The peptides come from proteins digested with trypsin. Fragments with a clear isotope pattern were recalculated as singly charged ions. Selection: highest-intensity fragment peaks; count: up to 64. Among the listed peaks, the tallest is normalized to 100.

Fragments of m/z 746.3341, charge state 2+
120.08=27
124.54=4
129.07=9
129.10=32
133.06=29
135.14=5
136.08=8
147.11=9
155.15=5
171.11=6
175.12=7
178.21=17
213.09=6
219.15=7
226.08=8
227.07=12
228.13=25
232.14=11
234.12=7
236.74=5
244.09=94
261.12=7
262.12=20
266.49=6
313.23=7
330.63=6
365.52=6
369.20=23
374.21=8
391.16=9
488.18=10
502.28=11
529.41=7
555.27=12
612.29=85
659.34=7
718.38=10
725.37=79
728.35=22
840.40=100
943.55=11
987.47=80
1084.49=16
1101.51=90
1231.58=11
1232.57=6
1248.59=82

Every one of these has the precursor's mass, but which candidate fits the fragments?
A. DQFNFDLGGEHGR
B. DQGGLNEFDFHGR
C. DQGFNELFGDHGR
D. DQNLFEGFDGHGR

Select A (DQFNFDLGGEHGR).

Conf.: 0.99
Peaks accounted for: y1 175.12 | y2 232.14 | y3 369.20 | y5 555.27 | y6 612.29 | y7 725.37 | y8 840.40 | y9 987.47 | y10 1101.51 | y11 1248.59 | b2 244.09 | b3 391.16 | y10-NH3 1084.49 | b2-H2O 226.08 | b2-NH3 227.07 | b4-NH3 488.18 | internal-LG 171.11 | internal-LGG 228.13 | internal-FN-CO 234.12 | internal-FN 262.12 | F immonium 120.08